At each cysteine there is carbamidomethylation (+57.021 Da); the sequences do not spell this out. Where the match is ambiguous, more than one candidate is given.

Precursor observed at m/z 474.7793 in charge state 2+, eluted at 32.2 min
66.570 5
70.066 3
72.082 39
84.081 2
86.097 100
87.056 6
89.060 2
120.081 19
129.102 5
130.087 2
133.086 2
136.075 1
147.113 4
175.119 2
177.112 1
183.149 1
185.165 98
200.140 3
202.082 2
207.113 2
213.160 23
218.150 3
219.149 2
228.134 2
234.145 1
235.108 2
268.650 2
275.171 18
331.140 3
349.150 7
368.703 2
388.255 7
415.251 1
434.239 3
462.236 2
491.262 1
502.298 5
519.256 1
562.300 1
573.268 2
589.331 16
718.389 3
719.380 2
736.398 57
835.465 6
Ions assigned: 147.113 = y_1; 218.150 = y_2; 275.171 = y_3; 388.255 = y_4; 502.298 = y_5; 589.331 = y_6; 736.398 = y_7; 368.703 = y_7++; 835.465 = y_8; 213.160 = b_2; 129.102 = y_1-H2O; 130.087 = y_1-NH3; 200.140 = y_2-H2O; 718.389 = y_7-H2O; 185.165 = a_2; 202.082 = SN internal; 207.113 = FS-CO internal; 228.134 = NI internal; 235.108 = FS internal; 331.140 = FSN-H2O internal; 349.150 = FSN internal; 462.236 = FSNI internal; 72.082 = imm. V; 84.081 = imm. K-NH3; 86.097 = imm. L/I; 87.056 = imm. N; 120.081 = imm. F
Top candidate: LVFSNIGAK [99%]
Mods: none
Elemental formula: C44H73N11O12
Monoisotopic mass: 947.5440 Da
Error: +0.0 ppm
Protein: Cyclic nucleotide-binding domain protein (MXAN_6249, Q1CYZ5)
Location: 71-79
Protein's organism: Myxococcus xanthus
Residues whose order the peaks leave open: none

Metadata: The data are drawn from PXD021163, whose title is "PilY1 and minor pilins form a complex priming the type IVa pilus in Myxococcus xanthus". Sample source (organism): Myxococcus xanthus DK 1622. Recorded for this sample: strain: DK1622 derivative. The protease here was trypsin. The mass spectrometer was Q Exactive.